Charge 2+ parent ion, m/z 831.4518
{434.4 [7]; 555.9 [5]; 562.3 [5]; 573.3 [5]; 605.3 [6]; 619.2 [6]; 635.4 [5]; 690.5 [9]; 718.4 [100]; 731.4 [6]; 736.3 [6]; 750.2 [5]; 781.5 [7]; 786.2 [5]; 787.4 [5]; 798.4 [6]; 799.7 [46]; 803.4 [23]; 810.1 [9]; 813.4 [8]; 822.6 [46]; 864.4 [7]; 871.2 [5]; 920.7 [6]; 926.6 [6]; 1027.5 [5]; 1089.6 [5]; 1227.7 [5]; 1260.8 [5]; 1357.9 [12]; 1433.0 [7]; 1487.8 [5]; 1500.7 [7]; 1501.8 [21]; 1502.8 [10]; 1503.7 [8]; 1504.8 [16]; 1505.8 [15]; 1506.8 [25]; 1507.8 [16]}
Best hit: [+304.2071]-PGNYQYTVFLR
Assignment confidence: 0.99
Formula: C72[13C]7H117N17[15N]2O20
Theoretical neutral mass: 1660.8898 Da
Explained intensity: 42%
Backbone bonds with an ion: 7 of 10
From protein: Translocation protein SEC63 homolog (SEC63, Q9UGP8)
Protein positions: 689-699
Ion assignments: 718.4 b(4)-H2O | 822.6 prec-H2O²⁺ | 864.4 b(5) | 781.5 y(6)-NH3 | 926.6 y(7) | 798.4 y(6) | 736.3 b(4) | 1487.8 b(10) | 1227.7 b(8) | 1027.5 b(6) | 1260.8 y(10) | 1089.6 y(8) | 635.4 y(5) | 573.3 b(3)

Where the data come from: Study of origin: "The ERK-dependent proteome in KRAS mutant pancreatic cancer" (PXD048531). Sample from Homo sapiens. Sample conditions: material: cultured cells; health: pancreatic ductal adenocarcinoma (KRAS mutant); extract: total peptides (global proteome); multiplexed conditions: SCH772984 1 uM vs vehicle (DMSO), 1 h and 24 h; fraction: 16. Digestion protease: trypsin. Instrument: Orbitrap Fusion Lumos; fragmentation: CID. Fragment m/z values are accurate only to about 0.5.